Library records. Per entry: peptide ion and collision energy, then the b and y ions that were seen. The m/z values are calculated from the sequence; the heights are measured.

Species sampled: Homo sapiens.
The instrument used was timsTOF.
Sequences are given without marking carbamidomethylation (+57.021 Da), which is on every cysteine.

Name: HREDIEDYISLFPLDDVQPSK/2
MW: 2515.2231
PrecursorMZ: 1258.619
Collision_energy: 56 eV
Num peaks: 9
331.198 768 y3
538.237 702 b4
673.352 648 y6
895.390 472 b7
998.515 999 y9
1145.584 406 y10
1258.570 615 b10
1258.668 659 y11
1518.722 571 b12

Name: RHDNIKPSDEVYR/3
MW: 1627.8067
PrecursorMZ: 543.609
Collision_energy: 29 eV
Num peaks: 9
433.206 737 y7++
523.237 703 b4
566.293 584 y4
636.321 626 b5
646.323 550 b11++
681.320 186 y5
764.416 406 b6
768.352 423 y6
865.405 999 y7

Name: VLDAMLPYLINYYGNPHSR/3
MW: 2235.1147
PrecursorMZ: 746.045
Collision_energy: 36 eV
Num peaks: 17
213.160 681 b2
328.187 454 b3
399.224 509 b4
496.263 999 y4
530.264 563 b5
610.306 427 y5
643.348 599 b6
667.327 645 y6
667.336 990 y11++
797.394 944 y13++
830.390 636 y7
903.464 654 b8
993.454 527 y8
1016.549 82 b9
1107.497 91 y9
1220.581 245 y10
1496.728 327 y12